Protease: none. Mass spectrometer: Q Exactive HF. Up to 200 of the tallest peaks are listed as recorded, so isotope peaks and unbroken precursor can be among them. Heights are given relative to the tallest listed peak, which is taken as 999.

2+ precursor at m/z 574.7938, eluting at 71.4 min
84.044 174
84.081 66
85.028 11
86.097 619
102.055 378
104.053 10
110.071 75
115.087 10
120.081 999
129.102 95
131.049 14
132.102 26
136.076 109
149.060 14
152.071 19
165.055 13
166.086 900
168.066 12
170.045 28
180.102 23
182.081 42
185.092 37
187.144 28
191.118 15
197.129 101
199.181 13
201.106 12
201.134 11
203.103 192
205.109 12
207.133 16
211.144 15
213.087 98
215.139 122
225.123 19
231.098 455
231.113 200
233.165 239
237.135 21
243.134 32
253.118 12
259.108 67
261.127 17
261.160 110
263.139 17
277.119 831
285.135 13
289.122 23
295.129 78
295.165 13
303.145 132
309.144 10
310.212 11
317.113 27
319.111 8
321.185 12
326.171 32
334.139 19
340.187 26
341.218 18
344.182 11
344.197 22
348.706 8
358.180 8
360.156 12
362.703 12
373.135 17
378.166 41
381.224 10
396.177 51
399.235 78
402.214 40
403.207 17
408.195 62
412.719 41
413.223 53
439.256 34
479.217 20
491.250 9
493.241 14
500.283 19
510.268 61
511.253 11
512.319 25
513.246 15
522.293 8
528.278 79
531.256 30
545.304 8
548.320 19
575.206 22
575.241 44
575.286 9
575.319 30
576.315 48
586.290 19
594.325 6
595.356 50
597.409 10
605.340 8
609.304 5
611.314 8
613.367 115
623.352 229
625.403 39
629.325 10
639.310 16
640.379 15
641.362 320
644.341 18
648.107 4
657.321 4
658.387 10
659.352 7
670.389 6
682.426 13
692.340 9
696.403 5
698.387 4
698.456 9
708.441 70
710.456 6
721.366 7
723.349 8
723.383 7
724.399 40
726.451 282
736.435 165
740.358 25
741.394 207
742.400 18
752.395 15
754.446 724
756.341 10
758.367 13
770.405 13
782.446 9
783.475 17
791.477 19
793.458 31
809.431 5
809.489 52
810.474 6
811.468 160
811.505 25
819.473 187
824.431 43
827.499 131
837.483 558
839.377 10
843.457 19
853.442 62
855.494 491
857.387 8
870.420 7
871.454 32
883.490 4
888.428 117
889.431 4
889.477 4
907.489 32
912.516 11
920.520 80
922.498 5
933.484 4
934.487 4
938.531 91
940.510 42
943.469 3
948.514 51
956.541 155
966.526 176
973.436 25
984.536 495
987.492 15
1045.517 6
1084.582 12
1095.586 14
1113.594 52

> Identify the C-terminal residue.
Phenylalanine (F).

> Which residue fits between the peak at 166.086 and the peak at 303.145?
The separation is 137.059, consistent with histidine (H) at residue mass 137.059.

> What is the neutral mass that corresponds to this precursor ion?
That works out to 1147.573 Da: (m/z − 1.00728) × 2.

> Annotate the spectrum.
[(84.044, "Imm-E-H2O"), (86.097, "Imm-L/I"), (102.055, "Imm-E"), (104.053, "Imm-M"), (110.071, "Imm-H"), (120.081, "Imm-F"), (166.086, "y1"), (233.165, "a2"), (261.160, "b2"), (285.135, "y2-H2O"), (303.145, "y2"), (340.187, "int PIE"), (344.197, "b3-CH4SO"), (358.180, "int IM[+15.9949]P"), (402.214, "y3"), (408.195, "b3"), (439.256, "int PIEV"), (513.246, "y4-H2O"), (531.256, "y4"), (576.315, "int PIEVH"), (644.341, "y5"), (723.383, "y6-H2O"), (741.394, "y6"), (742.400, "y6 M+1"), (782.446, "b7-CH4SO"), (824.431, "y7-CH4SO"), (870.420, "y7-H2O"), (888.428, "y7"), (889.431, "y7 M+1")]

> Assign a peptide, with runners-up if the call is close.
FIM[+15.9949]PIEVHF - very high, 99%

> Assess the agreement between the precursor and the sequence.
Against the calculated m/z of 574.7941, the error is -0.5 ppm.

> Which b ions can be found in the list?
b2 and b3.